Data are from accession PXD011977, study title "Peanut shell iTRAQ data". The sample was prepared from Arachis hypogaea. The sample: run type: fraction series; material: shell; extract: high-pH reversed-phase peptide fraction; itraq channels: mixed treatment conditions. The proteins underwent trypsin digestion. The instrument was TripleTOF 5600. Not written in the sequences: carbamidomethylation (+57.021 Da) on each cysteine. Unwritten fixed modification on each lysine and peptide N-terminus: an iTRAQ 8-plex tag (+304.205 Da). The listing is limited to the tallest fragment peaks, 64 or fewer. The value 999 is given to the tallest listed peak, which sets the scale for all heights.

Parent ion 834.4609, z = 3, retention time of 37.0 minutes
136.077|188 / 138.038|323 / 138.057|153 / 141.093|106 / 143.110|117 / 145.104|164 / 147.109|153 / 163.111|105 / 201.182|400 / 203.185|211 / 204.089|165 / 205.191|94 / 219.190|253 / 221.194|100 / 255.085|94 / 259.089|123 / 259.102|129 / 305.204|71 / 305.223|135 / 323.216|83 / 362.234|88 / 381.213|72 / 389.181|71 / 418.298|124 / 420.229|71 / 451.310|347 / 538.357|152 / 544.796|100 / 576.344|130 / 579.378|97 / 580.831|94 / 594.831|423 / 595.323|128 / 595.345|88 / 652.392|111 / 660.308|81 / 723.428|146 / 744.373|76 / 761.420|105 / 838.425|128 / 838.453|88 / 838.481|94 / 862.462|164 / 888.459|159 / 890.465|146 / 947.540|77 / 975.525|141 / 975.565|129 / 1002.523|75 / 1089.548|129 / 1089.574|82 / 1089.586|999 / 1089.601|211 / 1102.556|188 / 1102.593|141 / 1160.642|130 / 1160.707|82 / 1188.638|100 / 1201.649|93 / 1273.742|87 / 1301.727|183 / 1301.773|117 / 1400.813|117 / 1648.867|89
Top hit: RNGQTLNVLVTYDANSK [strong, 90%]
Modified residues: only the fixed ones
Calculated mass: 2500.3859 Da
Mass error: -10.0 ppm
Backbone bonds with an ion: 7 of 16
Protein: Mannose/glucose-binding lectin (B4UWC8)
Protein positions: 193-209
Observed mass: 2500.361 Da
Stretches of unproven order: R1-L9, T11-Y12
Ions assigned: y1 at 451.31, y2 at 538.36, y3 at 652.39, y4 at 723.43, y5 at 838.45, y7 at 1102.56, y8 at 1201.65, immonium Y at 136.08